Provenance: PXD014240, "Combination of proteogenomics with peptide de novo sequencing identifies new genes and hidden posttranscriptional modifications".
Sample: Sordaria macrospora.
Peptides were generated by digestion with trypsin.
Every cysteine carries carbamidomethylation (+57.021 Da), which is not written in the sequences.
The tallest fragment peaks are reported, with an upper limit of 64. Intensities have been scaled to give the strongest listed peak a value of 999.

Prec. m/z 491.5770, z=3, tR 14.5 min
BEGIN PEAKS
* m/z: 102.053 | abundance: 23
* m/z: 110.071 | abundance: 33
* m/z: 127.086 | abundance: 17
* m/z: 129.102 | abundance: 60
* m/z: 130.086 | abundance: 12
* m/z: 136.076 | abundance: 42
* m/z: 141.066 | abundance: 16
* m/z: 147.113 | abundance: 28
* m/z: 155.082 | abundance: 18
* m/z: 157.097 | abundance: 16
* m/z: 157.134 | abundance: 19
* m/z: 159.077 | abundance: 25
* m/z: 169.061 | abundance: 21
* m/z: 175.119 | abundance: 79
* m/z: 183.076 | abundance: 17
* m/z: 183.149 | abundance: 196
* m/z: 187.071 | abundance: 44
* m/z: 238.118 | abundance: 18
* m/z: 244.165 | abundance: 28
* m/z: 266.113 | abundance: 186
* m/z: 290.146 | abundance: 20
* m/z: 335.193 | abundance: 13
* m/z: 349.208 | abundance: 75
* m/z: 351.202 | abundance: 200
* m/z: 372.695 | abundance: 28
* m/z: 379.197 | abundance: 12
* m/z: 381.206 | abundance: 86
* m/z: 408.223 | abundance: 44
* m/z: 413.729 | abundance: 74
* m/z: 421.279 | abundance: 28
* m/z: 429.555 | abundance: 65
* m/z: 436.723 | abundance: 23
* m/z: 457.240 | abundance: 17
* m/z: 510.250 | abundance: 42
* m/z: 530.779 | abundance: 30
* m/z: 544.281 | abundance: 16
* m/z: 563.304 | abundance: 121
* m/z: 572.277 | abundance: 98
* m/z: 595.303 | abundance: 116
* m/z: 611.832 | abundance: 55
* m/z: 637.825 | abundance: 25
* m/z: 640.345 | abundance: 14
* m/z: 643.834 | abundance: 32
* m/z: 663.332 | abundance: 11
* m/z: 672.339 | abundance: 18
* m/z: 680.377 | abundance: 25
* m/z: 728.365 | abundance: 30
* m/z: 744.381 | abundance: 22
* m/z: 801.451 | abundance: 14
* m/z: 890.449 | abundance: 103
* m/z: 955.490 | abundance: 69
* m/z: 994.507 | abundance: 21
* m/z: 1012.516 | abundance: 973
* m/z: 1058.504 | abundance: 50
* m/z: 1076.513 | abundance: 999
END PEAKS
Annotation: y1+ +R = 175.119, y6++ = 381.206, y7+ +E = 890.449, y8++ +E = 510.250, y9+ +G = 1076.513, y10++ +I = 595.303, y11++ +P = 643.834, y11+++ = 429.555, y12++ +G = 672.339, b2+ +EG = 187.071, y6-NH3+ = 744.381, y6-CH4SO++ = 349.208, y6-NH3++ = 372.695, y7-H2O++ = 436.723, y8-CH4SO+ = 955.490, y9-CH4SO+ = 1012.516, y9-H2O+ = 1058.504, y10-CH4SO++ = 563.304, y11-CH4SO++ = 611.832, y12-H2O++ = 663.332, b2-H2O+ = 169.061, b3-H2O+ = 266.113, b4-H2O+ = 379.197, a2+ = 159.077, internal GP-CO = 127.086, internal GP = 155.082
Possible peptides:
* EGPIGEEPM(ox)RSVR (very high, 99%)
Modifications: oxidation on M9
Monoisotopic mass: 1471.7089 Da
Intensity explained: 74%
From protein: Elongation factor 2 (SMACR_00852, A0A8S9A7J5)
Protein positions: 674-686
Order taken from the database: P8-V12